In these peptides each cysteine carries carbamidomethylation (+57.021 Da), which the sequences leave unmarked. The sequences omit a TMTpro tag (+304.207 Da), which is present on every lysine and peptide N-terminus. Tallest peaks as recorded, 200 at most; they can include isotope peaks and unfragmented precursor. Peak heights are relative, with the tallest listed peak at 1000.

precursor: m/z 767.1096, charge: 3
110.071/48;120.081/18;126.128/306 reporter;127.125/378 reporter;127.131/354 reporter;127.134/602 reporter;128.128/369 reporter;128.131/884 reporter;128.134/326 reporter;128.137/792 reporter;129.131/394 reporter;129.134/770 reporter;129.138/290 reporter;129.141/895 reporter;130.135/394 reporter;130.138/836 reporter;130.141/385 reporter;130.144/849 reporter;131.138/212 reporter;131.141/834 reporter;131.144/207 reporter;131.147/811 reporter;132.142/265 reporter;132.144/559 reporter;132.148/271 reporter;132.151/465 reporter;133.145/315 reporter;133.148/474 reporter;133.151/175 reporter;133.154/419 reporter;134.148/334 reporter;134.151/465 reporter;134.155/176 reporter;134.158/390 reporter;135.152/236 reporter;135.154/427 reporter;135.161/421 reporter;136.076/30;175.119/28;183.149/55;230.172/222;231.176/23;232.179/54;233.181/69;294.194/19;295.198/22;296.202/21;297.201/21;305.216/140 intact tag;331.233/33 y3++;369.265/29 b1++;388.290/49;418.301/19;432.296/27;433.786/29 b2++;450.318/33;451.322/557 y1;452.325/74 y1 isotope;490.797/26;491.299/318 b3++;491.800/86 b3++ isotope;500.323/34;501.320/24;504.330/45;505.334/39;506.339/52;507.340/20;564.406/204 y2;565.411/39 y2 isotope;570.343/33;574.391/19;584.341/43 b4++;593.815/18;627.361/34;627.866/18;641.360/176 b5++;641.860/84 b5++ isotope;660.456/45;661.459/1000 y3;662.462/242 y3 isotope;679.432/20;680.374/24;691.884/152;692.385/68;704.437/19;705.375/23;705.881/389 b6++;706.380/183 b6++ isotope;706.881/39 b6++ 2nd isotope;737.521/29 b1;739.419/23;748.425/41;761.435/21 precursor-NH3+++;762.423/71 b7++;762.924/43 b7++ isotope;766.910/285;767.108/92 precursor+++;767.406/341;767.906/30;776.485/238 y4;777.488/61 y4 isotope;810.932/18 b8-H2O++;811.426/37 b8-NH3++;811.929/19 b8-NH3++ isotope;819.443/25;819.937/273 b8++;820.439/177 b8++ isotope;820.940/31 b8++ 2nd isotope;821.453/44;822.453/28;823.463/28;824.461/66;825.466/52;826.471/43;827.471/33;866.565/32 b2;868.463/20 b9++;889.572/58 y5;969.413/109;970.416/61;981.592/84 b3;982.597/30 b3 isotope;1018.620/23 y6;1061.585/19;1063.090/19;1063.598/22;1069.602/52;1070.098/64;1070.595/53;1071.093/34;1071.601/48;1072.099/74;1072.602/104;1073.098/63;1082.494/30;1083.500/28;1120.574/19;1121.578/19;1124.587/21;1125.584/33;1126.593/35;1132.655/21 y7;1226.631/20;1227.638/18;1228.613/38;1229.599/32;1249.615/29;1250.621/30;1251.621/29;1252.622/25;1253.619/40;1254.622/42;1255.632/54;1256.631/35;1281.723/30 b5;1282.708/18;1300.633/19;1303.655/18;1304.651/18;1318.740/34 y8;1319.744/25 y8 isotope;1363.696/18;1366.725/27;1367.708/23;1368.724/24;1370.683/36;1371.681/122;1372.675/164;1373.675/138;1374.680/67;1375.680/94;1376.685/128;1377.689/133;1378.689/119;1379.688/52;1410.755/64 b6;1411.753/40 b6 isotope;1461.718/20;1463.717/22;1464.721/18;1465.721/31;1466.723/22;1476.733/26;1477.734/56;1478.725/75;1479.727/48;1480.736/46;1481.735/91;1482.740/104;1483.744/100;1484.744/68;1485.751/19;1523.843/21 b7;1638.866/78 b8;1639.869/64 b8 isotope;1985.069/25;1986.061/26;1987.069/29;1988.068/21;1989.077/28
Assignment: KEDWNEIDPIK - firm, 99%
Elemental formula: C86[13C]21H170N18[15N]6O30
Calculated mass: 2298.3041 Da
Share of listed intensity explained: 79%
Backbone bonds with an ion: 10 of 10
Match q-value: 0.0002
Order not shown by the fragments: none

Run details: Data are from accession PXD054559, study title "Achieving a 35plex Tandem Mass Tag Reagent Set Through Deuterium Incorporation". Source organism: Homo sapiens. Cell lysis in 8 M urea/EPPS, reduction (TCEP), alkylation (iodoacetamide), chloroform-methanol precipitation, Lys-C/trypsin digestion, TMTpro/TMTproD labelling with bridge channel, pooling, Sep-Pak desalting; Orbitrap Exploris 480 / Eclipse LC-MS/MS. Conditions of this sample: material: cells. The digest was prepared with trypsin. Note that fragmentation was by HCD.